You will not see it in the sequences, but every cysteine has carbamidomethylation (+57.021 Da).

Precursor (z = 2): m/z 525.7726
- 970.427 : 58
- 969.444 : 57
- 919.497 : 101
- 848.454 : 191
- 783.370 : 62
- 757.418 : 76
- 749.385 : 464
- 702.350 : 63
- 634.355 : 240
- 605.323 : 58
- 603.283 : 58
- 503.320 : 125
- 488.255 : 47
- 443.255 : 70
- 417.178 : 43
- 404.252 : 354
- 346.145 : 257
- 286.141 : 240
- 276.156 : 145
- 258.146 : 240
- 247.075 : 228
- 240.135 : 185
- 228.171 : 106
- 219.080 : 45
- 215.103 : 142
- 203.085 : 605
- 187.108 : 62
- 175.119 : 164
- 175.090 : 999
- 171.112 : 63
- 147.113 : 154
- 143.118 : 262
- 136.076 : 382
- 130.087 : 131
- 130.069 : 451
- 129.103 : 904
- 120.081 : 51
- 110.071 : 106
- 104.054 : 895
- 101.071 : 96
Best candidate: MAVDMVKEK 0.99
PTMs: none
Elemental formula: C44H79N11O14S2
Calculated mass: 1049.5249 Da
Mass error: +5.4 ppm
Explained intensity: 78%
Protein match: Pyruvate, phosphate dikinase (ppdK, A0A0B7GVS2)
Annotated peaks: Imm-M 104.05 | y1-H2O 129.10 | y1-NH3 130.09 | int(AV-CO) 143.12 | y1 147.11 | int(AV) 171.11 | a2 175.09 | int(VD-CO) 187.11 | b2 203.09 | int(VD) 215.10 | int(DM-CO) 219.08 | int(VK) 228.17 | int(DM) 247.08 | y2-H2O 258.15 | y2 276.16 | int(AVD) 286.14 | int(VDM) 346.15 | y3 404.25 | b4 417.18 | int(MVKE) 488.26 | y4 503.32 | y5 634.36 | y6 749.39 | y7 848.45 | y8 919.50

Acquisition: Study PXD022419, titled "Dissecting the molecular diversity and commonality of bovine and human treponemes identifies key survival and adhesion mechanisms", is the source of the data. Sample conditions: material: cell pellet. Protease for the digest: trypsin. Mass spectrometer used: Q Exactive.